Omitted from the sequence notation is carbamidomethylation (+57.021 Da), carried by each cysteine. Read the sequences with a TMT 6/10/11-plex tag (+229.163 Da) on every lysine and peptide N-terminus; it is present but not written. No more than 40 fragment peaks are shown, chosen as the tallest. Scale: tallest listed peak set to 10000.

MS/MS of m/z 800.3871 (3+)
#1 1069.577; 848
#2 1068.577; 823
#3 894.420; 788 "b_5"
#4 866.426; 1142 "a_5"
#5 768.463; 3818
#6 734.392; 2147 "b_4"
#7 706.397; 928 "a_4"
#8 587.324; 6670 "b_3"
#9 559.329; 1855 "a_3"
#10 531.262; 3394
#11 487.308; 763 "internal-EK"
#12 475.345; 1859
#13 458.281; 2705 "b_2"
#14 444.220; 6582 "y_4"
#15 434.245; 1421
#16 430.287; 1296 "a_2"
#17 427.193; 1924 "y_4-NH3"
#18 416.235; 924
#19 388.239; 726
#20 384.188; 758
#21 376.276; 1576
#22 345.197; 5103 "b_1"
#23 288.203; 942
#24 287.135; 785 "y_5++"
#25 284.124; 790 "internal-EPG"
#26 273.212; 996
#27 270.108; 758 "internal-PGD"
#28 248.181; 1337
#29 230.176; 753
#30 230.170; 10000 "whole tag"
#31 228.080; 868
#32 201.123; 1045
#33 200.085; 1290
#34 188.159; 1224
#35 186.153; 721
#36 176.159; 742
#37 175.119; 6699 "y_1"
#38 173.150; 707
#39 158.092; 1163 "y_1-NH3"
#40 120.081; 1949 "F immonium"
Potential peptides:
- DLEFCSTEEEKEPGDR (prob. 0.99)
Mods: only the fixed ones; Formula: C95[13C]8H161N23[15N]2O38S; Calculated monoisotopic mass: 2398.1364 Da; Error: +1.3 ppm; Share of listed intensity explained: 67%; Cleavages seen: 8 of 15; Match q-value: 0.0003; Protein: La-related protein 7 (Larp7, Q5XI01); Residues: 330-345; Species: Rattus norvegicus; Precursor neutral mass: 2398.139 Da; Order taken from the database: S6-K11, P13-D15

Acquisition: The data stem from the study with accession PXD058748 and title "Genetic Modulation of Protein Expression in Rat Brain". Material from Rattus norvegicus was analysed. Sample details: material: whole brain. enzyme=trypsin. Setup: Orbitrap Fusion, HCD.